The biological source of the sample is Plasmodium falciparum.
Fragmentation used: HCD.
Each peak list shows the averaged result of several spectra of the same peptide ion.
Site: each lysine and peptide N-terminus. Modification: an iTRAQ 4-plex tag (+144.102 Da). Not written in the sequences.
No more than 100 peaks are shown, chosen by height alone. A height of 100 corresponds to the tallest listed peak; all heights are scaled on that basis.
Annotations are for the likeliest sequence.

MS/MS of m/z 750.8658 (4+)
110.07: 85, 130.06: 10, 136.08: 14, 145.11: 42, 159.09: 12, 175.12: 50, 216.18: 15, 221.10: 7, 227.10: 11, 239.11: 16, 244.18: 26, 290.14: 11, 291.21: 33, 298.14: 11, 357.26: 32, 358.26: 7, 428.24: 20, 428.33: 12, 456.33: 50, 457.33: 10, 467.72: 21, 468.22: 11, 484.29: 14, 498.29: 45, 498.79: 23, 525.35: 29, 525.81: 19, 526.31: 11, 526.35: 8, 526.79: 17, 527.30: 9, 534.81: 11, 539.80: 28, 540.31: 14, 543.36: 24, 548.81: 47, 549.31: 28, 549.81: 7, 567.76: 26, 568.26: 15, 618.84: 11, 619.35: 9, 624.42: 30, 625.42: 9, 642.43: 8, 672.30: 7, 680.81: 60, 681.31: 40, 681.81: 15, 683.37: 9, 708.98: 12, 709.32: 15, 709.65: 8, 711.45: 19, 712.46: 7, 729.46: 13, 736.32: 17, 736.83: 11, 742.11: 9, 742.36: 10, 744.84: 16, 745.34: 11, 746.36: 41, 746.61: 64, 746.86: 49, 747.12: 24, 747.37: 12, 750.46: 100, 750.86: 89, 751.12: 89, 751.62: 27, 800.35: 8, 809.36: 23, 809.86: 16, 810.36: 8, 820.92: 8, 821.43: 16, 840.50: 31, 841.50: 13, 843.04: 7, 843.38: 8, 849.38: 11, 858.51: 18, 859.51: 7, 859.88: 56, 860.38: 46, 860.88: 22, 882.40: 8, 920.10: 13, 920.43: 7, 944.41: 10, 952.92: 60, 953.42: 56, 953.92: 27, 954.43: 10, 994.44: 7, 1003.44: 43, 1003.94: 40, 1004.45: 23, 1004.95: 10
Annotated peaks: 175.12 = y_1 +R, 290.14 = y_2 +D, 467.72 = y_8++, 567.76 = y_10++ +AE, 680.81 = y_12++ +PE, 744.84 = y_13++ +Q, 809.36 = y_14++ +E, 859.88 = y_15++ +T, 952.92 = y_16++ +W, 1003.44 = y_17++ +T, 244.18 = b_1 +V, 357.26 = b_2 +L, 456.33 = b_3 +V, 543.36 = b_4 +S, 642.43 = b_5 +V, 729.46 = b_6 +S, 858.51 = b_7 +E, 498.29 = b_8++ +H, 548.81 = b_9++ +T, 820.92 = b_13++, 428.24 = y_3-H2O, 742.36 = y_6-H2O, 672.30 = y_12-NH3++, 736.32 = y_13-NH3++, 800.35 = y_14-H2O++, 944.41 = y_16-NH3++, 994.44 = y_17-H2O++, 525.35 = b_4-H2O, 624.42 = b_5-H2O, 711.45 = b_6-H2O, 840.50 = b_7-H2O, 539.80 = b_9-H2O++, 683.37 = b_11-H2O++, 216.18 = a_1, 428.33 = a_3, 746.36 = precursor-H2O++++, 746.61 = precursor-NH3++++, 750.86 = precursor++++, 221.10 = internal HT-H2O, 227.10 = internal PE, 239.11 = internal HT, 298.14 = internal PEA, 110.07 = immonium H, 159.09 = immonium W, 145.11 = tag ion, 358.26 = b_2 iso1, 457.33 = b_3 iso1, 468.22 = y_8++ iso1, 498.79 = b_8++ iso1, 526.35 = b_4-H2O iso1, 540.31 = b_9-H2O++ iso1, 549.31 = b_9++ iso1, 549.81 = b_9++ iso2, 568.26 = y_10++ iso1, 625.42 = b_5-H2O iso1, 681.31 = y_12++ iso1, 681.81 = y_12++ iso2, 712.46 = b_6-H2O iso1, 736.83 = y_13-NH3++ iso1, 745.34 = y_13++ iso1, 746.86 = precursor-NH3++++ iso1, 747.12 = precursor-NH3++++ iso2, 747.37 = precursor-NH3++++ iso3, 751.12 = precursor++++ iso1, 809.86 = y_14++ iso1, 810.36 = y_14++ iso2, 821.43 = b_13++ iso1, 841.50 = b_7-H2O iso1, 859.51 = b_7 iso1, 860.38 = y_15++ iso1, 860.88 = y_15++ iso2, 953.42 = y_16++ iso1, 953.92 = y_16++ iso2, 954.43 = y_16++ iso3, 1003.94 = y_17++ iso1, 1004.45 = y_17++ iso2, 1004.95 = y_17++ iso3
Likeliest peptide: VLVSVSEHTWTEQPEAESSQADRDR
Probability correct: 99%
Alternative assignments: none
Chemical formula: C123[13C]3H198N37[15N]O47 | Calculated monoisotopic mass: 2999.4343 Da | Matched intensity: 84% | Bonds covered: 17 of 24 | Order not fixed by the main ion series: P14-E15, A16-E17, S18-R23